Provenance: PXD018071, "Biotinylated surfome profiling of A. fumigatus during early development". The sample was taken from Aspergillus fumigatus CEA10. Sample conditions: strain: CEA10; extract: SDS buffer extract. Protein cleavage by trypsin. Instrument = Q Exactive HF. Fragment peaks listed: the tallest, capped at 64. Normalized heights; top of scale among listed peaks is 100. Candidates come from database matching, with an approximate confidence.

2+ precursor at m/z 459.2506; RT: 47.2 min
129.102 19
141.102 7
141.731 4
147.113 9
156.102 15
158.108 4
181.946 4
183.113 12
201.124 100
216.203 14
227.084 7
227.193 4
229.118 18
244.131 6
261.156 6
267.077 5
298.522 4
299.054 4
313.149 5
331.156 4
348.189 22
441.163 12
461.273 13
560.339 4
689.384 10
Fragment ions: 147.113 (y(1)); 261.156 (y(2)); 348.189 (y(3)); 461.273 (y(4)); 560.339 (y(5)); 689.384 (y(6)); 229.118 (b(2)); 129.102 (y(1)-H2O); 244.131 (y(2)-NH3); 201.124 (a(2))
Top hit: DIEVLSNK
How sure: secure
PTMs: none | Chemical formula: C39H68N10O15 | Monoisotopic mass: 916.4866 Da | Error: +0.1 ppm | Matched intensity: 66%